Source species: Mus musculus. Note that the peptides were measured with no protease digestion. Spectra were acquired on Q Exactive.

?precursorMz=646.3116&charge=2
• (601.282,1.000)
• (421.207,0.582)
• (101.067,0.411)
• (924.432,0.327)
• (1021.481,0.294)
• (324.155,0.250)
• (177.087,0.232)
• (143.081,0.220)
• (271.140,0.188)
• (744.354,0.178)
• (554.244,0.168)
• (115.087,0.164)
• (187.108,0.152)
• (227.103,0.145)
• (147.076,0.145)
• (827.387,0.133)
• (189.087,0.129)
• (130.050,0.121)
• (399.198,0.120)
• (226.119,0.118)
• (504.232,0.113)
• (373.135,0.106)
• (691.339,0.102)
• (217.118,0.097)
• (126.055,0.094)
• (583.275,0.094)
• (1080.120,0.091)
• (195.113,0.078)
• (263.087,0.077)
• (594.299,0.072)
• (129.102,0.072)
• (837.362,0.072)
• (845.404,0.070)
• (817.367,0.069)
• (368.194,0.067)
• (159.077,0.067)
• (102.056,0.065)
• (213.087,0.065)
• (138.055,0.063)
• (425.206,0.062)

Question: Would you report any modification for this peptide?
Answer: No, nothing to report.

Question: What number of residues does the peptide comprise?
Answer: Residues: 13.

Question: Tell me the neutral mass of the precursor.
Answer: It is 1290.609 Da, since (m/z − 1.00728) × 2 gives that value.

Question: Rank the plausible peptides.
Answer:
  AAQPPPEPPETSA | 0.99

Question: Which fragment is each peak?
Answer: 102.06 is imm(E) | 115.09 is a2 | 143.08 is b2 | 159.08 is y2-H2O | 177.09 is y2 | 189.09 is internal-TS | 195.11 is internal-PP | 226.12 is internal-QP | 227.10 is internal-PE | 271.14 is b3 | 324.16 is internal-PPE | 368.19 is b4 | 421.21 is internal-PPPE | 425.21 is internal-PPET | 504.23 is y5 | 583.28 is y6-H2O | 601.28 is y6 | 691.34 is b7 | 924.43 is y9 | 1021.48 is y10

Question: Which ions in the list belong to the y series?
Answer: y2, y5, y6, y9 and y10.

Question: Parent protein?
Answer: Heterogeneous nuclear ribonucleoprotein U-like protein 2 (Hnrnpul2, Q00PI9), residues 106 to 118 (shared; other genes: 1).

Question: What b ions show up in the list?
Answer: b2, b3, b4 and b7.

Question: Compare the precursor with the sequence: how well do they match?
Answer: The calculated m/z equals 646.3119; accordingly, the error equals -0.4 ppm.